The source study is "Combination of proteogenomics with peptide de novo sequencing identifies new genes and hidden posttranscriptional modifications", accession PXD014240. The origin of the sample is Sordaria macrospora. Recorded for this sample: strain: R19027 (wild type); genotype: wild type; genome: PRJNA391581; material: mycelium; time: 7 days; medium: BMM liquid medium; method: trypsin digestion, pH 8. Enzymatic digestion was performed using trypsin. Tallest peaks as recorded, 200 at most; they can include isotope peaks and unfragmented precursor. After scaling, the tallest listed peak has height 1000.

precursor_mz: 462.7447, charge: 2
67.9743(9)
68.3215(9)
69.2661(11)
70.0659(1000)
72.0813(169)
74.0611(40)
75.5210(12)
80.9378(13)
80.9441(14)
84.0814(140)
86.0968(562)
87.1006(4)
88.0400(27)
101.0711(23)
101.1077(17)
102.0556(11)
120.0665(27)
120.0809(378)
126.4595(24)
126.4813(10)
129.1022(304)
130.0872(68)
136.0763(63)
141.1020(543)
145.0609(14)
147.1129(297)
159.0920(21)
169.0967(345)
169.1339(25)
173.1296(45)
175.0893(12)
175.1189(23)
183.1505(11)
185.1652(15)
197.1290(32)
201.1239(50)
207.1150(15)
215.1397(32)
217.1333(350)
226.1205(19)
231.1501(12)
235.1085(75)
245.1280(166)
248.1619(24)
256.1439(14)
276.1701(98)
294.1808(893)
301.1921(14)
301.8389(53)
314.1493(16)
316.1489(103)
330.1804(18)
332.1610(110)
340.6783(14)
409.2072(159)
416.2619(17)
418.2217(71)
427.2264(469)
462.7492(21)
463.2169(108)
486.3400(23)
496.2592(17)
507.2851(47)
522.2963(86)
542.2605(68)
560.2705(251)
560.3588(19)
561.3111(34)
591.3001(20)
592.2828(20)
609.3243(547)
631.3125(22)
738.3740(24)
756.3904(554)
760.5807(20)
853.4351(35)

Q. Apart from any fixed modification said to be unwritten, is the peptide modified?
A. No.

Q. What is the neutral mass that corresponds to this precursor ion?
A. 923.475 Da, the result of (m/z minus 1.00728) times 2.

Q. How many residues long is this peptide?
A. Its length is 8 residues.

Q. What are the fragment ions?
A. y1 +K = 147.1129, y2 +F = 294.1808, y3 +D = 409.2072, y4 +I = 522.2963, y5 +S = 609.3243, y6 +F = 756.3904, y7 +P = 853.4351, y7²⁺ = 427.2264, b2 +AP = 169.0967, b6 = 631.3125, y1-H2O = 129.1022, y1-NH3 = 130.0872, y2-H2O = 276.1701, y6-H2O = 738.3740, y7-H2O²⁺ = 418.2217, a2 = 141.1020, internal SI-CO = 173.1296, internal SI = 201.1239, internal PF-CO = 217.1333, internal FS = 235.1085, internal PF = 245.1280, internal PFS-H2O = 314.1493, internal SID = 316.1489, internal PFS = 332.1610, internal FSID = 463.2169, internal PFSID = 560.2705, imm P = 70.0659, imm K-NH3 = 84.0814, imm L/I = 86.0968, imm D = 88.0400, imm K = 101.1077, imm F = 120.0809, imm L/I isotope = 87.1006

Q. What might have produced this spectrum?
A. APFSIDFK
Reliability: 99%
Competing matches: n/a

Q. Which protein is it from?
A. alpha-glucosidase (SMACR_04391, A0A8S8ZR79), residues 182 to 189.

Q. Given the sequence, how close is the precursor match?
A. The error is -0.5 ppm, given a calculated m/z of 462.7449.